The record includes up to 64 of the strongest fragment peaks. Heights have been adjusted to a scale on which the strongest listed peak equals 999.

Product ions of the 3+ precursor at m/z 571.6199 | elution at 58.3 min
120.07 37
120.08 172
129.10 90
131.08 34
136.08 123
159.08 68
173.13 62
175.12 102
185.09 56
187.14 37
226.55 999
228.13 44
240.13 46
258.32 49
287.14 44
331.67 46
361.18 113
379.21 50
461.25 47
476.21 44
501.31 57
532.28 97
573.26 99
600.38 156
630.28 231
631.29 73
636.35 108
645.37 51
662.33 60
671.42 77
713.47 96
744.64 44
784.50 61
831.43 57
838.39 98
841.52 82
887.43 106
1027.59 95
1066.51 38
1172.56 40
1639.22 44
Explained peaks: 175.12 (y1+ +R), 361.18 (y3+ +GE), 476.21 (y4+ +D), 573.26 (y5+ +P), 287.14 (y5++), 887.43 (y9+), 159.08 (b2+ +AS), 131.08 (a2+)
Assignment: ASADPVATIGSIGPDGER [0.90]
Mods: none
Calculated monoisotopic mass: 1711.8377 Da
Precursor mass error: +0.1 ppm
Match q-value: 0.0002
Neutral mass: 1711.838 Da
Order not shown by the fragments: A1-S2, A3-I9, G10-G13, G16-E17

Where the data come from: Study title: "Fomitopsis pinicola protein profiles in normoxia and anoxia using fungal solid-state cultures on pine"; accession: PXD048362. Origin (species): Fomitopsis pinicola. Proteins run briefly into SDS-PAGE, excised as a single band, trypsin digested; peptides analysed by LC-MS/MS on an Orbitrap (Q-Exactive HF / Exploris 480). Proteins were subjected to digestion with trypsin. Mass spectrometer: Orbitrap Exploris 480.